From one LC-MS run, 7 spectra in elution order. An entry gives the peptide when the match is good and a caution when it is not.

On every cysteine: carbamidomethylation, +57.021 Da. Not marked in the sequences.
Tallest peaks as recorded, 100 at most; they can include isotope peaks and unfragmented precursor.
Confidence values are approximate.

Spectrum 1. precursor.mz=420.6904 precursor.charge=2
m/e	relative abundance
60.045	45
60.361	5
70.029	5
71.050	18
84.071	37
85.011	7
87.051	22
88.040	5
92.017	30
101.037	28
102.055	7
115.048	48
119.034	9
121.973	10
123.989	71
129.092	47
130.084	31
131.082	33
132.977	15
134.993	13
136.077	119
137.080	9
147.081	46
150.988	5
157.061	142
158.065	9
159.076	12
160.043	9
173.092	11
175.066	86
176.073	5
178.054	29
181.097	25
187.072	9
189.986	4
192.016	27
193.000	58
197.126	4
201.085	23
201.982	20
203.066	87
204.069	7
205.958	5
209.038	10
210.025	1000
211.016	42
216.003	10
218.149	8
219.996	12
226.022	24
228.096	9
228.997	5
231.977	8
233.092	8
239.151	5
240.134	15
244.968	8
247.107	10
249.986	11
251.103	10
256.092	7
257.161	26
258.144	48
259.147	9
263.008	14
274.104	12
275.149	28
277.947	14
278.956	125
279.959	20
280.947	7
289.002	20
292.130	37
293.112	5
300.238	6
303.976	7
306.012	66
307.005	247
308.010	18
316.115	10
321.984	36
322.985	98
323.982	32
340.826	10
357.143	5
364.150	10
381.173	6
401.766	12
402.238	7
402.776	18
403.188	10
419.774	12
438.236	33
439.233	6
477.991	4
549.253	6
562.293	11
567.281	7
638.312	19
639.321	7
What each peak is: 438.24 = y3; 567.28 = y4; 638.31 = y5; 203.07 = b2; 274.10 = b3; 257.16 = y2-H2O; 258.14 = y2-NH3; 256.09 = b3-H2O; 60.05 = a1; 88.04 = imm. D; 102.06 = imm. E; 136.08 = imm. Y; 137.08 = imm. Y iso1; 204.07 = b2 iso1; 259.15 = y2-NH3 iso1; 639.32 = y5 iso1
ID: SDAEYQK
How sure: likely, 75%
Also possible: another sequence or form - long shot, 25%
Observed mass: 839.366 Da

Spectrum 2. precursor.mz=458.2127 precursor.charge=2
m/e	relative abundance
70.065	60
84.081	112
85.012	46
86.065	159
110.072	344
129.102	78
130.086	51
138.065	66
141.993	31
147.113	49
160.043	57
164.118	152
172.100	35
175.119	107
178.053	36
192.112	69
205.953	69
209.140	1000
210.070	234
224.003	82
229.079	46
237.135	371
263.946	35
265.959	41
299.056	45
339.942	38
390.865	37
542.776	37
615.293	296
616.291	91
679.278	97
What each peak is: 175.12 = y1; 679.28 = y5; 237.14 = b2; 615.29 = y5-CH4SO; 209.14 = a2; 70.07 = imm. P; 110.07 = imm. H; 616.29 = y5-CH4SO iso1
ID: HVPMM[Oxidation]ER
How sure: toss-up, 50%
Also possible: HVPM[Oxidation]MER - long shot, 30%; another sequence or form - long shot, 20%
Observed mass: 914.411 Da

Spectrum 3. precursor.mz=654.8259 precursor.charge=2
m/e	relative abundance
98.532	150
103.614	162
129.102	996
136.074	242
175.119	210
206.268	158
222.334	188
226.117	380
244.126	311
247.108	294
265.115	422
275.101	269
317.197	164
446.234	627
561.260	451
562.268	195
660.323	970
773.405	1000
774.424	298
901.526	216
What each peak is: 175.12 = y1; 317.20 = y3; 446.23 = y4; 561.26 = y5; 660.32 = y6; 773.41 = y7; 901.53 = y8; 275.10 = b2-H2O; 265.12 = a2; 244.13 = internal-DK; 136.07 = imm. Y; 562.27 = y5 iso1
ID: EYDKLVDEAAR
How sure: near certain, 99%
Species: Streptococcus pneumoniae
Observed mass: 1307.637 Da

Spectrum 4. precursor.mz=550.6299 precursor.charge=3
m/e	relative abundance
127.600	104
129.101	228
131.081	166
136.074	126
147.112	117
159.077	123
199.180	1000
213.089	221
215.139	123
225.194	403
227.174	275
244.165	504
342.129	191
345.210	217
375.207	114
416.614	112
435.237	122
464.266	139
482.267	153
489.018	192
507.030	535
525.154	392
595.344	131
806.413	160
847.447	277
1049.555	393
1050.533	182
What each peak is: 147.11 = y1; 244.17 = y2; 345.21 = y3; 482.27 = y4; 595.34 = y5; 1049.56 = y9; 227.17 = b2; 129.10 = y1-H2O; 199.18 = a2; 131.08 = internal-GT-CO; 159.08 = internal-GT; 342.13 = internal-PDE
ID: IIESGTPDEIIHTPK
How sure: very likely, 90%
Species: Streptococcus pneumoniae
Observed mass: 1648.868 Da

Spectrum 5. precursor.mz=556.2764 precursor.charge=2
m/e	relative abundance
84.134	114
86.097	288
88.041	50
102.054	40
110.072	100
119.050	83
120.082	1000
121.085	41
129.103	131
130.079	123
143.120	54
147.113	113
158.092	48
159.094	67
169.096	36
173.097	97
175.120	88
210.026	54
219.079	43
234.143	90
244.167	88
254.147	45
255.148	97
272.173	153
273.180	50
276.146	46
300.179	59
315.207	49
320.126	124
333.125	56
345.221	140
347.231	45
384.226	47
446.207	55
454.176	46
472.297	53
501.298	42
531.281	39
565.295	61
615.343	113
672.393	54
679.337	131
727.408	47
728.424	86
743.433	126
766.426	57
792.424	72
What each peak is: 147.11 = y1; 234.14 = y2; 347.23 = y3; 565.30 = y5; 679.34 = y6; 792.42 = y7; 320.13 = b3; 129.10 = y1-H2O; 501.30 = y5-CH4SO; 615.34 = y6-CH4SO; 728.42 = y7-CH4SO; 88.04 = a1; 219.08 = internal-AM[Oxidation]; 446.21 = internal-LNAM[Oxidation]; 86.10 = imm. L/I; 120.08 = imm. F; 121.09 = imm. F iso1
ID: DGFLNAM[Oxidation]ISK
How sure: near certain, 99%
Species: Streptococcus pneumoniae
Observed mass: 1110.538 Da

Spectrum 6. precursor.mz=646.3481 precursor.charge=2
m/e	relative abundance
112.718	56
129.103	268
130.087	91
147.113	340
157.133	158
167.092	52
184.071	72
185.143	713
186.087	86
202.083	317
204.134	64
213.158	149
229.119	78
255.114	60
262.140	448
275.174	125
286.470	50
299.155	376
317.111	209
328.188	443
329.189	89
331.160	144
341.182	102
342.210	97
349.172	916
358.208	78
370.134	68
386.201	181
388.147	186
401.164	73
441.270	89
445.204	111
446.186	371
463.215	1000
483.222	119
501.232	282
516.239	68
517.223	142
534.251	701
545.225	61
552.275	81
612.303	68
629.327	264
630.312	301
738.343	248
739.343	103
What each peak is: 147.11 = y1; 204.13 = y2; 275.17 = y3; 552.28 = y6; 738.34 = y8; 213.16 = b2; 328.19 = b3; 441.27 = b4; 129.10 = y1-H2O; 130.09 = y1-NH3; 329.19 = b3 iso1; 739.34 = y8 iso1
ID: VIDLIGEGGYAGK
How sure: near certain, 99%
Species: Streptococcus pneumoniae
Observed mass: 1290.682 Da

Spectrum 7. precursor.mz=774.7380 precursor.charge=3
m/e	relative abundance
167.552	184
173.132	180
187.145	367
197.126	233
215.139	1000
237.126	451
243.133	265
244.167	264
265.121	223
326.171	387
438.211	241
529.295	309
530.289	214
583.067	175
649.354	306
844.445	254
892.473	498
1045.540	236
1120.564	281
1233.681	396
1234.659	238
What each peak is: 244.17 = y2; 649.35 = y5; 892.47 = y8; 1233.68 = y11; 844.45 = y16^2+; 243.13 = b2; 326.17 = b3-H2O; 215.14 = a2
ID: ELTYQPNGSVIEVSGVYKNPK
How sure: very likely, 90%
Species: Streptococcus pneumoniae
Observed mass: 2321.192 Da

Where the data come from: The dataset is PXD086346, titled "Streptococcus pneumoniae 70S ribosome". The sample comes from Streptococcus pneumoniae TIGR4. Experimental condition: strain: TIGR4; material: purified 70S ribosome; genotype: wild type; extract: in-gel trypsin digest, three gel slices. Proteolysis: trypsin. Measured on Q Exactive HF.